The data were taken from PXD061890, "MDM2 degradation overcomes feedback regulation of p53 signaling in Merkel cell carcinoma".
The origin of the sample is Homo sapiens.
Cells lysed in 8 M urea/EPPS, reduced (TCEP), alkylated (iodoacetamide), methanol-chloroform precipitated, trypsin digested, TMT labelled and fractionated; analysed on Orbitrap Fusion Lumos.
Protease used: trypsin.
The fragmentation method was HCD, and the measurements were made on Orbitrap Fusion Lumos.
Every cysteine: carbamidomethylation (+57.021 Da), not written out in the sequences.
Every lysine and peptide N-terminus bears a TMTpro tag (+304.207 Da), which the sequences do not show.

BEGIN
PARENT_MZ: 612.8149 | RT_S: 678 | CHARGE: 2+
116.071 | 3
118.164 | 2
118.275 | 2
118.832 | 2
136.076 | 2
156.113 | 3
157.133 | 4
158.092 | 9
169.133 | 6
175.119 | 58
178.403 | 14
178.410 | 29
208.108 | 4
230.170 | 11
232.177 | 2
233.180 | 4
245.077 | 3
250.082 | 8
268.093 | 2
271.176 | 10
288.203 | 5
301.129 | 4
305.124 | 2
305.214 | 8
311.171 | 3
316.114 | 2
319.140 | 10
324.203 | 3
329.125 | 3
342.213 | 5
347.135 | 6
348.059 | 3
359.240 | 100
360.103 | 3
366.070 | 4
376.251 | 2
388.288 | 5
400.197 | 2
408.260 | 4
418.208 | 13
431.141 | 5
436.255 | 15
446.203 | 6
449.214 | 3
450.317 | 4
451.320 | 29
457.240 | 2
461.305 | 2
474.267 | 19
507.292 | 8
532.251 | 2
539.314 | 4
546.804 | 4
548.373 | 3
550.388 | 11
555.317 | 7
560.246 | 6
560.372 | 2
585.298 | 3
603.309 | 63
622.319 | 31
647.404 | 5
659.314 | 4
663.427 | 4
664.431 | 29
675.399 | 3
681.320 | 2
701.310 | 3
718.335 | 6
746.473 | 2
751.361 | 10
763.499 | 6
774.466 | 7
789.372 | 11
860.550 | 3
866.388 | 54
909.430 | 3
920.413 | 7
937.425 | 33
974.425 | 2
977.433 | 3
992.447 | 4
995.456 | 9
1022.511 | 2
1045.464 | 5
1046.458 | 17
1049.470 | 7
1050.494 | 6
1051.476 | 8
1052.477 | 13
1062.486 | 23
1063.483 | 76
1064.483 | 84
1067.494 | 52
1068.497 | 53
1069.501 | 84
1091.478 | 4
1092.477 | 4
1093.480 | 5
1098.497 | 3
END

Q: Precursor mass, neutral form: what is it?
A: Using (m/z − 1.00728) × 2, the mass is 1223.615 Da.

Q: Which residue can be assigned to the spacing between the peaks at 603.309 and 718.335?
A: The match is aspartate (D): gap 115.026, residue mass 115.027.

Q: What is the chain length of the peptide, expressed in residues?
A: 8 residues in total.

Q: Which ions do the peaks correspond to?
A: 175.119 [y1 +R] | 288.203 [y2 +L] | 359.240 [y3 +A] | 474.267 [y4 +D] | 603.309 [y5 +E] | 718.335 [y6 +D] | 789.372 [y7 +A] | 436.255 [b1 +M] | 507.292 [b2 +A] | 622.319 [b3 +D] | 751.361 [b4 +E] | 866.388 [b5 +D] | 937.425 [b6 +A] | 158.092 [y1-NH3] | 271.176 [y2-NH3] | 342.213 [y3-NH3] | 457.240 [y4-NH3] | 585.298 [y5-H2O] | 701.310 [y6-NH3] | 408.260 [a1] | 909.430 [a6] | 316.114 [int ADE] | 360.103 [int DED] | 431.141 [int ADED] | 305.214 [whole tag]

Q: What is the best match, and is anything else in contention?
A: MADEDALR
Certainty: 99%

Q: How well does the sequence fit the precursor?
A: Theory gives m/z 612.8143; the error is then +1.0 ppm.

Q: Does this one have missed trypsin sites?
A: Missed cleavages: none.